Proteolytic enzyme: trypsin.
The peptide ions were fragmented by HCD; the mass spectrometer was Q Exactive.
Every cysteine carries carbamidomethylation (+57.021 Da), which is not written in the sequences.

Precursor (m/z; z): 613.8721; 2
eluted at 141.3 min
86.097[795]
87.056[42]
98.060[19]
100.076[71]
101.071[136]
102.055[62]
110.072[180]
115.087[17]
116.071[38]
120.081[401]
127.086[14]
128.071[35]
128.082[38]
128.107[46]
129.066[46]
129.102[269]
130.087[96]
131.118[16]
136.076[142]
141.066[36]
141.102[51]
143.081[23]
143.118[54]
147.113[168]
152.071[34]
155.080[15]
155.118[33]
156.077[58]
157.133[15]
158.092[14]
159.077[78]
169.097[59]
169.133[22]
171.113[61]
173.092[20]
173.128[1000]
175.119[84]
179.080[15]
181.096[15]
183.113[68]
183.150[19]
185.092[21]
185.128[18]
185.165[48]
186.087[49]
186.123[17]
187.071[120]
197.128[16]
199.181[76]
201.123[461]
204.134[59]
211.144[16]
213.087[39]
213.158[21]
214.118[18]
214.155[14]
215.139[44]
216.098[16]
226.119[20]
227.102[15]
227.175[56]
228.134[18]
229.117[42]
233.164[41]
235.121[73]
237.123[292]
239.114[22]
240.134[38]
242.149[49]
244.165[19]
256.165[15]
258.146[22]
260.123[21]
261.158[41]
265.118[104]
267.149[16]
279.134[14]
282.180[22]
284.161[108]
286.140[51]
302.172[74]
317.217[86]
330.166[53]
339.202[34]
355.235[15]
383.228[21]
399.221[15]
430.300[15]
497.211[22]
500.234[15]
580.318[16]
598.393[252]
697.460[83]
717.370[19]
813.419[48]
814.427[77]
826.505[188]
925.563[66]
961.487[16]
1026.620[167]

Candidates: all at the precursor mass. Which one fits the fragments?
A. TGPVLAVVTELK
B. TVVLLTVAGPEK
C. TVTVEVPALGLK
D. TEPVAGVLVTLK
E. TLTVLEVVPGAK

TVTVEVPALGLK, option C. b and y ions matched to peaks: 2 for A, 3 for B, 10 for C, 1 for D and 2 for E.

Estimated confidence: very strong
Ion assignments:
a2	173.128
immonium L/I	86.097
b2	201.123
y1-H2O	129.102
y6	598.393
y8	826.505
y1	147.113
y10	1026.620
b3-H2O	284.161
y1-NH3	130.087
y3	317.217
y7	697.460
b3	302.172
b2-H2O	183.113
y9	925.563
immonium E	102.055
LG internal	171.113
PA internal	169.097
LG-CO internal	143.118
TVE internal	330.166
PA-CO internal	141.102
ALG internal	242.149
VE internal	229.117
PALG internal	339.202
VP-CO internal	169.133
PAL internal	282.180
b4-H2O	383.228
AL internal	185.128
VP internal	197.128
ALGL internal	355.235
y4	430.300
AL-CO internal	157.133